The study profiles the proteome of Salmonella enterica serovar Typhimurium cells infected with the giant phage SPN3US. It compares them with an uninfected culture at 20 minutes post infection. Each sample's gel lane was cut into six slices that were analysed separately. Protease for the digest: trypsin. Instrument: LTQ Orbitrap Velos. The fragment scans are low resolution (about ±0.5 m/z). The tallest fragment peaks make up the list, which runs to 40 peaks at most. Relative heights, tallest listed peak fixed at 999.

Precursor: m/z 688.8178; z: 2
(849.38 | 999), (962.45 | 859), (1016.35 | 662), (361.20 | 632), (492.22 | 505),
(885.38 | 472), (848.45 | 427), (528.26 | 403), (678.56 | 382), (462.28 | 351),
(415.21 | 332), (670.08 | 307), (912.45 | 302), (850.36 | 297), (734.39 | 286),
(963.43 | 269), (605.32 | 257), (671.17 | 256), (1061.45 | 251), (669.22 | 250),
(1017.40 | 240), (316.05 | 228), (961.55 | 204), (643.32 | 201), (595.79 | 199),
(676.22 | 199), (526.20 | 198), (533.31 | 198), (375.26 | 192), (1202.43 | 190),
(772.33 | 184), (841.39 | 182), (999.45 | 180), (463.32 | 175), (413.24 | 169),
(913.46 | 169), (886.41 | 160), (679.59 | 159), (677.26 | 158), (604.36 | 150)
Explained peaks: b3 at 316.05, y3 at 361.20, b4 at 415.21, y4 at 492.22, b5 at 528.26, y10++ at 595.79, y5 at 605.32, b6 at 643.32, y6 at 734.39, b7 at 772.33, y7 at 849.38, y7 M+1 at 850.36, b8 at 885.38, b8 M+1 at 886.41, y8 at 962.45, y8 M+1 at 963.43, b9-NH3 at 999.45, b9 at 1016.35, b9 M+1 at 1017.40, y9 at 1061.45, b11 at 1202.43
Suggested sequence: DAQ(+0.98)VLDELMGER 0.98
Formula: C56H93N15O23S
Mass error: -5.7 ppm
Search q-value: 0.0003
Neutral mass: 1375.621 Da